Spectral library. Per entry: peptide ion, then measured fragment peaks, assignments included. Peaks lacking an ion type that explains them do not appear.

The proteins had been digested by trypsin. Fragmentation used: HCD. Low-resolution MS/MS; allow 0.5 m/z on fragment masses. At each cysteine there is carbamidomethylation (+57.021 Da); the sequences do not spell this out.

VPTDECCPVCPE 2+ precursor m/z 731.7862
148.1	5% y1
169.1	11% a2
197.1	5% b2
245.1	100% y2
387.0	7% y3-H2O
405.1	17% y3
406.3	4% y3 13C
413.2	4% b4
542.2	5% b5
702.2	8% b6
703.2	3% b6 13C
834.3	11% a7
844.3	5% b7-H2O
862.3	24% b7
863.2	4% b7 13C
959.3	8% b8
960.2	3% b8 13C
1058.5	6% b9
ID confidence: 0.99